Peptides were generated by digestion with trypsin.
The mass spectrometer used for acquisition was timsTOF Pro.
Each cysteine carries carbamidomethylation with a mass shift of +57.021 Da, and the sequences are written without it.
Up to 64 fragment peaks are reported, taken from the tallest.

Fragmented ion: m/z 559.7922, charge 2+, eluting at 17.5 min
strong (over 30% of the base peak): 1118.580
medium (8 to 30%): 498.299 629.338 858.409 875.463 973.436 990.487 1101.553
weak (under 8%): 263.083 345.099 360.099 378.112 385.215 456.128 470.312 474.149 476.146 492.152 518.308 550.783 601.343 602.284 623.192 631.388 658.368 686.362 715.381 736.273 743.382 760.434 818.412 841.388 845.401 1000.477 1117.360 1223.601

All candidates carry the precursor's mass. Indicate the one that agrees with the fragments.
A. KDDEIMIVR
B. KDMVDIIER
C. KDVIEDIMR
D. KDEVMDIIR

Option A. b and y ions that find a matching peak: 6 for A, 2 for B, 2 for C and 2 for D.

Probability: 99%
Ions assigned: 518.31 (y4) | 550.78 (parent-H2O^2) | 631.39 (y5) | 760.43 (y6) | 845.40 (b7) | 875.46 (y7) | 990.49 (y8) | 1118.58 (parent)
Probably co-isolated: RVELMGGDDE, 2+, precursor 560.75. Ions: 378.11 (y3) | 385.22 (b3) | 492.15 (y5) | 498.30 (b4) | 623.19 (y6) | 629.34 (b5) | 686.36 (b6) | 736.27 (y7) | 743.38 (b7) | 858.41 (b8) | 973.44 (b9)